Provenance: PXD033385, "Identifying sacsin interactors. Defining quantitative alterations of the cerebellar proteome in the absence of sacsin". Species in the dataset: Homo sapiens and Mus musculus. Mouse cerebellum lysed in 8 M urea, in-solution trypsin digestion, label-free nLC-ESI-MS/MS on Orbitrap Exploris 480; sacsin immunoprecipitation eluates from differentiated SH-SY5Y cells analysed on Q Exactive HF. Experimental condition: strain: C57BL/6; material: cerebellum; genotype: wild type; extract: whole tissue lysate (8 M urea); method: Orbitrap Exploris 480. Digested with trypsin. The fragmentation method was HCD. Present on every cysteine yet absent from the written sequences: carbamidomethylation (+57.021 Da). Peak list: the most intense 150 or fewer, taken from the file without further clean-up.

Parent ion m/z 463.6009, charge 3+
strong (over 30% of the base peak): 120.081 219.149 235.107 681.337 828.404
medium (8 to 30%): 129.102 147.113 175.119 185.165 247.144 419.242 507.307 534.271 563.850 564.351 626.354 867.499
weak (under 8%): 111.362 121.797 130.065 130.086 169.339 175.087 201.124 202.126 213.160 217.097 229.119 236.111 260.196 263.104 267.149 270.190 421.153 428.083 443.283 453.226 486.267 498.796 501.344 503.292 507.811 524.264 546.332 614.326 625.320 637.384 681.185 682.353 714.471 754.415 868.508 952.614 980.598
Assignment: DFLQRLDLQIK
How sure: confident
Mods: none | Molecular formula: C63H105N17O18 | Calculated monoisotopic mass: 1387.7823 Da | Precursor error: -1.1 ppm | Explained intensity: 40% | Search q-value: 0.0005 | Neutral mass: 1387.781 Da | Residues the ladder does not order: R5-D7, L8-Q9
Peak assignments: 120.081 [imm F], 129.102 [y1-H2O+], 130.086 [y1-NH3+], 147.113 [y1+], 235.107 [a2+], 236.111 [a2+ iso1], 260.196 [y2+], 263.104 [b2+], 443.283 [y7++], 498.796 [y8-NH3++], 501.344 [y4+], 507.307 [y8++], 507.811 [y8++ iso1], 563.850 [y9++], 564.351 [y9++ iso1], 637.384 [y10++]
Probable co-eluting peptide: RISEQFTAMFR (3+), giving 175.119 [y1+], 270.190 [b2+], 453.226 [y3+], 486.267 [b4+], 524.264 [y4+], 614.326 [b5+]